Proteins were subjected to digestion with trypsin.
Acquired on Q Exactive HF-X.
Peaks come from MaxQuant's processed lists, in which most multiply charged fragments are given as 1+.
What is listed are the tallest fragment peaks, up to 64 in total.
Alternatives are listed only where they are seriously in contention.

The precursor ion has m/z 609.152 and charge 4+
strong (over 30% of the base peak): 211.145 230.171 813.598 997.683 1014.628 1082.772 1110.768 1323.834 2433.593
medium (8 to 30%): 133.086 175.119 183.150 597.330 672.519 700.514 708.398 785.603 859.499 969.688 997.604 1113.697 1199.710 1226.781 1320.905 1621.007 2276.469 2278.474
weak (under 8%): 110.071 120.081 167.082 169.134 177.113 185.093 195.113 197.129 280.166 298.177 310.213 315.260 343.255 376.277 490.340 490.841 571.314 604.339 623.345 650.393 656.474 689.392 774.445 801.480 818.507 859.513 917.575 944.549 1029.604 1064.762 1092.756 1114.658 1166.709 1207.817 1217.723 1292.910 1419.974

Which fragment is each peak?
175.119	y1
818.507	y5
917.575	y6
1014.628	y7
1113.697	y8
1226.781	y9
1323.834	y10
1621.007	y13
343.255	b1
700.514	b2
813.598	b3
997.683	b5
1110.768	b6
1207.817	b7
1320.905	b8
1419.974	b9
801.480	y5-NH3
997.604	y7-NH3
490.340	b5-H2O(2+)
1092.756	b6-H2O
315.260	a1
672.519	a2
785.603	a3
969.688	a5
1082.772	a6
1292.910	a8
2433.593	precursor
167.082	int. PS-H2O
169.134	int. VP-CO
183.150	int. LP-CO
185.093	int. PS
197.129	int. VP
211.145	int. LP
280.166	int. LPS-H2O
298.177	int. LPS
310.213	int. PLV
230.171	tag ion
490.841	b5-H2O(2+)+i

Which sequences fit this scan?
(+229.16)-LK(+229.16)LPSIPLVPVSAQK(+229.16)R (near certain)

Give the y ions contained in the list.
y1, y5, y6, y7, y8, y9, y10 and y13.

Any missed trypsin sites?
2, namely after K2 and K15.